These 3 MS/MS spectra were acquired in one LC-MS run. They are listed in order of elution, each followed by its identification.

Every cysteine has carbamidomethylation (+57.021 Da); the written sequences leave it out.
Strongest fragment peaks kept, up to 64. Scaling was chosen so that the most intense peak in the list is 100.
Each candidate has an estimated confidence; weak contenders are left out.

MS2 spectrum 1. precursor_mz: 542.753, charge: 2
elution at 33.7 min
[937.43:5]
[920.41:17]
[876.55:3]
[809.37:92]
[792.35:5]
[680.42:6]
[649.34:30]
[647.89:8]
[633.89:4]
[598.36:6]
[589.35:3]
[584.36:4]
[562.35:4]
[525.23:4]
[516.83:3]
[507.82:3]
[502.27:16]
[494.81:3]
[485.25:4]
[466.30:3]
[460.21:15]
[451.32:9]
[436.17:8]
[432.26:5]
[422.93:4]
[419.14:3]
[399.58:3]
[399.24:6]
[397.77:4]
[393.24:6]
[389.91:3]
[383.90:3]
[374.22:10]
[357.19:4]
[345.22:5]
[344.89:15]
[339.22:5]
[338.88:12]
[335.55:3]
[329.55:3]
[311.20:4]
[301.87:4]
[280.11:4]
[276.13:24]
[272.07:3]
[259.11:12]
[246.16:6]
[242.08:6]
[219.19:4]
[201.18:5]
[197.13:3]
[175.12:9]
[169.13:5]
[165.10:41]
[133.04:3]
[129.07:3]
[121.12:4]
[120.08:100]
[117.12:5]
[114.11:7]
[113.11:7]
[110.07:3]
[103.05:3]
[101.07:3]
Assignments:
ion	m/z
Imm-F	120.08
y6	809.37
y5	649.34
b2	276.13
y7-NH3	920.41
y4	502.27
b2-NH3	259.11
y3	374.22
y1	175.12
b3	436.17
y2	246.16
y7	937.43
y6-NH3	792.35
y4-NH3	485.25
y3-NH3	357.19
Imm-Q	101.07
Imm-C(cam)	133.04
b3-NH3	419.14
Ranked matches:
#1 FQCFQQAR [99%]
Matched intensity: 57%
Source protein: Collagen alpha-1(XVIII) chain (COL18A1, P39060)
Species: Homo sapiens

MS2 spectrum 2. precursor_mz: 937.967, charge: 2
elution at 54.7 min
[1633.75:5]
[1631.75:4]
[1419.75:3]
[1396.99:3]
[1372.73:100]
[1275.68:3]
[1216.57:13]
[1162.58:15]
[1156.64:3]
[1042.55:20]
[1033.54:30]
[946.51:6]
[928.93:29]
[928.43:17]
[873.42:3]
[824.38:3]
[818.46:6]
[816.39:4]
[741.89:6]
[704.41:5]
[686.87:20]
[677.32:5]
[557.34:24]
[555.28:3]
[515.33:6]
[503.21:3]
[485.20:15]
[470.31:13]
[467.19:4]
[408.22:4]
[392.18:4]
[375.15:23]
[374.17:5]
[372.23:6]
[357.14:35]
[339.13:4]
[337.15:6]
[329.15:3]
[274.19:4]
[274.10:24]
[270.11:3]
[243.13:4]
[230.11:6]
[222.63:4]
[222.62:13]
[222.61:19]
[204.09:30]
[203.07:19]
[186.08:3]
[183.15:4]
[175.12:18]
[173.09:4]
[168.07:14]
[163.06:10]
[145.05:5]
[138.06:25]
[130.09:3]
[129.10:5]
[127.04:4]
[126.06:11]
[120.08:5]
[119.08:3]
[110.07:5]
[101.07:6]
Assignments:
ion	m/z
y12	1372.73
b4-H2O	357.14
y9	1033.54
b3	274.10
y5	557.34
b4	375.15
y12++	686.87
b2	203.07
y1	175.12
y10	1162.58
b5-H2O	485.20
y4	470.31
Imm-Q	101.07
int. TQ	230.11
y8	946.51
y7	818.46
y13-H2O++	741.89
Imm-F	120.08
y6	704.41
y2	274.19
int. LE	243.13
int. AT	173.09
int. PLESQ	555.28
b8-H2O	824.38
y11	1275.68
b5	503.21
Ranked matches:
#1 SDATQPLESQNFSPVVR [99%]
Matched intensity: 56%
Source protein: Alpha-aminoadipic semialdehyde synthase, mitochondrial (AASS, Q9UDR5)
Species: Homo sapiens

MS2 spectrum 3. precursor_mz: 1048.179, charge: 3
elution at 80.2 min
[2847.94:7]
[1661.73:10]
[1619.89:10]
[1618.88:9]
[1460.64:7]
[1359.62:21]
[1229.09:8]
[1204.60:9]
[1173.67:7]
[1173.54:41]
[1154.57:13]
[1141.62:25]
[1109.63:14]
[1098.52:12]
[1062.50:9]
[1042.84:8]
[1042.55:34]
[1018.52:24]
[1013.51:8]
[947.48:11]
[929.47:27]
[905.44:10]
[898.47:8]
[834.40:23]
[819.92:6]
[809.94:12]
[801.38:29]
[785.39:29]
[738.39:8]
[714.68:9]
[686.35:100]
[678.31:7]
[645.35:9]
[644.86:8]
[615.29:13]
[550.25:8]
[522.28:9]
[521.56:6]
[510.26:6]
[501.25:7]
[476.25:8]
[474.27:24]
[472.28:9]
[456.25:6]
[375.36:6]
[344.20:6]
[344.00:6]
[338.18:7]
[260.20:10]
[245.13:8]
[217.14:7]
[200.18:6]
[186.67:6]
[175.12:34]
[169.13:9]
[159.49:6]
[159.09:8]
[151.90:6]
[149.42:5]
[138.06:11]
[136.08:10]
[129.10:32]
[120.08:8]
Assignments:
ion	m/z
y6	686.35
y9	1042.55
y1	175.12
y7	801.38
y8	929.47
y10	1141.62
b9	1018.52
y4	474.27
b7	834.40
y20++	1154.57
b19-NH3++	1098.52
b8	947.48
y16++	905.44
Imm-Y	136.08
b10	1204.60
y18++	1062.50
y11++	644.86
Imm-F	120.08
b4	550.25
Imm-W	159.09
b5	678.31
b9-NH3++	501.25
y4-H2O	456.25
Ranked matches:
#1 KEEYQGVIAWQGDYGEFVIKDPDEVAR with an M+1 precursor [90%]
Matched intensity: 52%

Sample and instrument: Source species: Homo sapiens. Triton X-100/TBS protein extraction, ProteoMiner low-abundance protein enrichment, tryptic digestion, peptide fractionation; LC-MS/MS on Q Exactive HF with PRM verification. Method used for fragmentation: HCD.